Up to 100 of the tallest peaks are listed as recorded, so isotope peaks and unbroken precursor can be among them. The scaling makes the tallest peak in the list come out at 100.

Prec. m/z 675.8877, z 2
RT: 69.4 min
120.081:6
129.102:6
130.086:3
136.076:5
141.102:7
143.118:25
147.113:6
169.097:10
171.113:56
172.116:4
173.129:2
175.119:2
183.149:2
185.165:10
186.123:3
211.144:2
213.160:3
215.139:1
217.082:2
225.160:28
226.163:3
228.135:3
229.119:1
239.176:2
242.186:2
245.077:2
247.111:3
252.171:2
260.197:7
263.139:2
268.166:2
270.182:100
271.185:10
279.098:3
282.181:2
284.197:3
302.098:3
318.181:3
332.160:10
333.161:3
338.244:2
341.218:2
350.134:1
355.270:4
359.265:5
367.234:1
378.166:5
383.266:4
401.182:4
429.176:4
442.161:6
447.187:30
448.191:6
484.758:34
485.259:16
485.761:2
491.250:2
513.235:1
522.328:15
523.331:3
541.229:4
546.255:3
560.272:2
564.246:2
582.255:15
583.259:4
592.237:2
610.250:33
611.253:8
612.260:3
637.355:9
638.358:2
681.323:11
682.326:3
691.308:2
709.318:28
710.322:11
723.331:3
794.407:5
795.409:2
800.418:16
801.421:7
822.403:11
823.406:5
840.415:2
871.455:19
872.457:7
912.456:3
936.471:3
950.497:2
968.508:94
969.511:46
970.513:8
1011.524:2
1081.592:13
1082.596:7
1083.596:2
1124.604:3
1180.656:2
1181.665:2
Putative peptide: GLVLPAYDYVLK
Conf.: very high, 99%
Mods: none
Formula: C66H103N13O17
Monoisotopic mass: 1349.7595 Da
Precursor error: +1.0 ppm
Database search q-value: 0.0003
Measured neutral mass: 1349.761 Da
Residues whose order the peaks leave open: G1-L2
Annotated peaks:
- y1, 147.113
- y2, 260.197
- y3, 359.265
- y4, 522.328
- y5, 637.355
- y6, 800.418
- y7, 871.455
- y8, 968.508
- y8++, 484.758
- y9, 1081.592
- y10, 1180.656
- b2, 171.113
- b3, 270.182
- b4, 383.266
- y1-H2O, 129.102
- y1-NH3, 130.086
- y8-H2O, 950.497
- b3-H2O, 252.171
- a2, 143.118
- a3, 242.186
- a4, 355.270
- internal PA-CO, 141.102
- internal PA, 169.097
- internal LP-CO, 183.149
- internal LV-CO, 185.165
- internal LP, 211.144
- internal LV, 213.160
- internal YV, 263.139
- internal YD, 279.098
- internal LPA, 282.181
- internal PAY, 332.160
- internal AYD, 350.134
- internal DYV, 378.166
- internal YDY, 442.161
- internal PAYD, 447.187
- internal DYVL, 491.250
- internal YDYV, 541.229
- internal PAYDY, 610.250
- internal PAYDYV, 709.318
- imm(Y), 136.076
- b2 isotope, 172.116
- b3 isotope, 271.185
- internal PAY isotope, 333.161
- internal PAYD isotope, 448.191
- y8++ isotope, 485.259
- y8++ 2nd isotope, 485.761
- y4 isotope, 523.331
- internal PAYDY isotope, 611.253
- internal PAYDY 2nd isotope, 612.260
- y5 isotope, 638.358
- internal PAYDYV isotope, 710.322
- y6 isotope, 801.421
- y7 isotope, 872.457
- y8 isotope, 969.511
- y8 2nd isotope, 970.513
- y9 isotope, 1082.596
- y9 2nd isotope, 1083.596
- y10 isotope, 1181.665

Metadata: Protease: trypsin. The mass spectrometer used was Orbitrap Exploris 480, with HCD as the fragmentation method.